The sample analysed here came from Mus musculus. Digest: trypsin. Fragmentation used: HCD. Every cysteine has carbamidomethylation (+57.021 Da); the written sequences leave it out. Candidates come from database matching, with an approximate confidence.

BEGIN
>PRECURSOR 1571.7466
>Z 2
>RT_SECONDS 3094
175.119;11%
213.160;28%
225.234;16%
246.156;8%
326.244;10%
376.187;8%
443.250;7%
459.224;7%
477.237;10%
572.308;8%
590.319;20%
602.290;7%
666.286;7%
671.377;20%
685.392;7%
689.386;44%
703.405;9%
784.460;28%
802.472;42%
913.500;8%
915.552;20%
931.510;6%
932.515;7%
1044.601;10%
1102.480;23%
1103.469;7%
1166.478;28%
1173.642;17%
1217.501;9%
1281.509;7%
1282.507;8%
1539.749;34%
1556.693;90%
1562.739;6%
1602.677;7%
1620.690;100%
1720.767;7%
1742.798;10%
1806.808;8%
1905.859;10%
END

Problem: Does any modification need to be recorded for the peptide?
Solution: Yes, record oxidation on M24.

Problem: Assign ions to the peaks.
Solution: y1 +R = 175.12, y2 +A = 246.16, y6 = 666.29, y10 = 1166.48, y11 +D = 1281.51, y14 +PNK = 1620.69, y16 +SV = 1806.81, b2 +IV = 213.16, b3 +L = 326.24, b6 +FDT = 689.39, b7 +L = 802.47, b8 +L = 915.55, b9 +E = 1044.60, b10 +E = 1173.64, b16(2+) = 931.51, y6-64 = 602.29, y10-64 = 1102.48, y11-64 = 1217.50, y14-64 = 1556.69, y14-18 = 1602.68, y16-64 = 1742.80, y17-64 = 1905.86, b6-18 = 671.38, b7-18 = 784.46, p-64(2+) = 1539.75, p-18(2+) = 1562.74, LFD internal = 376.19, DTLL internal = 443.25, LFDT internal = 477.24, y11+i = 1282.51

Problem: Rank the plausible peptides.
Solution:
1. IVLFDTLLEEYSVPNKDNQEESGM[Oxidation]EAR (very high)

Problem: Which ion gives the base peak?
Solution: The signal at m/z 1620.690 is annotated y14: the last 14 residues (PNKDNQEESGMEAR), charge 1+.

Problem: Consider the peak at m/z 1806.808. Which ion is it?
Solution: The peak at m/z 1806.808 comes from y16, that is, the last 16 residues (SVPNKDNQEESGMEAR), charge 1+.

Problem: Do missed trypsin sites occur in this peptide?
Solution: Cleavage was missed after K16, for a total of 1.